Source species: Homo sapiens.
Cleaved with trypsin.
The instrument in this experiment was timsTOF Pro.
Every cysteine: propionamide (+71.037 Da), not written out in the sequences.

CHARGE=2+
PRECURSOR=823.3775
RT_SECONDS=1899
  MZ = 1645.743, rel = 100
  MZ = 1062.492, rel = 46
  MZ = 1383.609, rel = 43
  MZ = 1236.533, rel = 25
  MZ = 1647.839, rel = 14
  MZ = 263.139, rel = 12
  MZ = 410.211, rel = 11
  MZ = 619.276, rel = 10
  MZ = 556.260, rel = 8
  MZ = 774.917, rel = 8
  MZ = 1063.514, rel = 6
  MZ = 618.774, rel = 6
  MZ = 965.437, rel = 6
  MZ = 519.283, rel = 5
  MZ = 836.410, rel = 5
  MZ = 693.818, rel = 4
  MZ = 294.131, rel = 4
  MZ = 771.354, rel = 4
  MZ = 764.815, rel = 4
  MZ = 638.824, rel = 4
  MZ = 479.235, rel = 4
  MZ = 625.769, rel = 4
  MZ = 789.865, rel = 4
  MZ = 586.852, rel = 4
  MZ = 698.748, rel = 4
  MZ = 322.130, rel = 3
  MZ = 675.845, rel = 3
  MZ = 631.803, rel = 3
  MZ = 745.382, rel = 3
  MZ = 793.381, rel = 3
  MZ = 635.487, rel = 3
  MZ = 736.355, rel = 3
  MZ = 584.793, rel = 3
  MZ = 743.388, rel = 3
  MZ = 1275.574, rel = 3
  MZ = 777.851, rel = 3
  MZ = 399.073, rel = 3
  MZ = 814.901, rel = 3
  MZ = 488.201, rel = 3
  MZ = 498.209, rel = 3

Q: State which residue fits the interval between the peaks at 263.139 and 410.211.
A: gap=147.072; residue=phenylalanine (F); residue mass=147.068

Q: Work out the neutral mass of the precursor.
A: M = (m/z − 1.00728) × 2 = 1644.740 Da.

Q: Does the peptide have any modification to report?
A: No, none.

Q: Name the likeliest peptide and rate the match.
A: YVFCPETTDDEKK (99%)

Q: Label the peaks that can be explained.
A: precursor at 1645.743; y9 at 1062.492; y11 at 1383.609; y10 at 1236.533; b2 at 263.139; b3 at 410.211; y10(2+) at 618.774; y8 at 965.437; y4 at 519.283; y7 at 836.410; internal-DDEK at 488.201

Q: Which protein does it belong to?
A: Rab5 GDP/GTP exchange factor (RABGEF1, Q9UJ41), residues 222 to 234.

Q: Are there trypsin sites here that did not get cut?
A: The count is 1, after K12.